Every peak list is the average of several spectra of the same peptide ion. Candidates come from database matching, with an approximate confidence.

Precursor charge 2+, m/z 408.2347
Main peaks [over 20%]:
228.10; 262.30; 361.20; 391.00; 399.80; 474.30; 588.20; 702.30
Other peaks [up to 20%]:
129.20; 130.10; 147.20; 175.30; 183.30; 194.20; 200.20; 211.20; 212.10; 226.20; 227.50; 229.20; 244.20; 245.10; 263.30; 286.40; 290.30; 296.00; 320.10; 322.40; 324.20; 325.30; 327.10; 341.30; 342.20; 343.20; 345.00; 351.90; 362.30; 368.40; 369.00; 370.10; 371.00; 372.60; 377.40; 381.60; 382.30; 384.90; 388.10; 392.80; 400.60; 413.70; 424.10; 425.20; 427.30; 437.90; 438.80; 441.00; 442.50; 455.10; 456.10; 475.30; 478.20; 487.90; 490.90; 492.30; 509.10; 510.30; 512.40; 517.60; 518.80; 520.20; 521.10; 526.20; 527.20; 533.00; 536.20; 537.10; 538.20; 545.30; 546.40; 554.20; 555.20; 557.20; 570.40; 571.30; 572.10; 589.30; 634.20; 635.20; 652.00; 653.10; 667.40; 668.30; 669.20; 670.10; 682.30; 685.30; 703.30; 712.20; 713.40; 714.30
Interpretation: LNNLVDK - secure
Mods: none
Calculated monoisotopic mass: 814.4549 Da
Share of listed intensity explained: 50%
Bond coverage: 6 of 6
Order not fixed by the main ion series: none
Explained peaks:
ion	m/z
y5	588.20
y6	702.30
y2	262.30
y3	361.20
b2	228.10
y4	474.30
y5 13C	589.30
b6	669.20
y6 13C	703.30
b2-NH3	211.20
b4	455.10
b5	554.20
b3	342.20
y1	147.20
y6-NH3	685.30
y5-NH3	571.30
b6 13C	670.10
y4 13C	475.30
y3 13C	362.30
a2	200.20

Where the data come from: The sample derives from Escherichia coli. The fragmentation method was CID. Fragments were measured at unit resolution, so match them within 0.5 m/z.